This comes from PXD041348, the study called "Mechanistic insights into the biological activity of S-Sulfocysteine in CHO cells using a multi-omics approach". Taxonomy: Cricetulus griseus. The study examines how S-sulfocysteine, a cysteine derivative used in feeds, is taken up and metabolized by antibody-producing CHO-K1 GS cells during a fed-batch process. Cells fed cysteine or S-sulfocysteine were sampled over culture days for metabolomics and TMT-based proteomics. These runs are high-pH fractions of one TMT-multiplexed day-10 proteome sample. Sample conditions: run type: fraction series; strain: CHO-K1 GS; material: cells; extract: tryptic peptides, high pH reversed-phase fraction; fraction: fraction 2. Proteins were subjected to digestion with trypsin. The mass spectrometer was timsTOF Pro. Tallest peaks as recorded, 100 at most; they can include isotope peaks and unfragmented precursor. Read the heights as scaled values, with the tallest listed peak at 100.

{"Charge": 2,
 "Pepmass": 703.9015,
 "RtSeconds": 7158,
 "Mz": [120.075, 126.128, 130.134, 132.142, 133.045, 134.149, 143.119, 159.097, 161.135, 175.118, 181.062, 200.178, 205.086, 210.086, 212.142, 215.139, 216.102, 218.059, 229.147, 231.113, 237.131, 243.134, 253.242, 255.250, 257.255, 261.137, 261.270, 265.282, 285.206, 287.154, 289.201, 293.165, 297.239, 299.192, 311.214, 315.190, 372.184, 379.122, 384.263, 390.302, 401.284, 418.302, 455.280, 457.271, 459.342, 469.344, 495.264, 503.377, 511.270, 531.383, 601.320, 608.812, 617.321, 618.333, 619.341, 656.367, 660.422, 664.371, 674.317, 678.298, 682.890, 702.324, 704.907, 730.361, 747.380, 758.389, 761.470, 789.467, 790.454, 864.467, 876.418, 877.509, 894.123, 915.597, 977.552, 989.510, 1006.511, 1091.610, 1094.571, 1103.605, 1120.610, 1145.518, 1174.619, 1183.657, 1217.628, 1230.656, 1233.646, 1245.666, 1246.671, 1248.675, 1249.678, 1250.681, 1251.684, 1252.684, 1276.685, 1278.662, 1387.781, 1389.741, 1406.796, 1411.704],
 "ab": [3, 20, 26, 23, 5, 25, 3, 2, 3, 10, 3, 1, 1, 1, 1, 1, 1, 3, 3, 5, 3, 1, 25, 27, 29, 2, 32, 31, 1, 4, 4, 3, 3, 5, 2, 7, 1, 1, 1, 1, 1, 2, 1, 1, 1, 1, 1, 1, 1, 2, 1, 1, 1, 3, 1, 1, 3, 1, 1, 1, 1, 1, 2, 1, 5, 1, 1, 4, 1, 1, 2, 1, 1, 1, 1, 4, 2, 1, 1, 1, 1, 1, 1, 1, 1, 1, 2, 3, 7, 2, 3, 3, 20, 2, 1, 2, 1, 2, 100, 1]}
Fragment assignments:
mz,ion
126.13,reporter
130.13,reporter
132.14,reporter
134.15,reporter
175.12,y1
384.26,y3-NH3
390.30,a1
401.28,y3
418.30,b1
495.26,y8²⁺
503.38,a2
531.38,b2
601.32,y5-NH3
618.33,y5
619.34,y5+i
660.42,b3
730.36,y6-NH3
747.38,y6
761.47,a4
789.47,b4
876.42,y7
989.51,y8
1006.51,b6
1406.80,precursor
Peptide matches:
  (tmtpro)-LLEEC(cam)GLLR: very likely, 90%
Elemental formula: C55[13C]7H108N14[15N]2O18S
Theoretical neutral mass: 1405.7924 Da
Explained intensity: 45%
Cleavages seen: 6 of 8
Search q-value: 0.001
Order taken from the database: C5-G6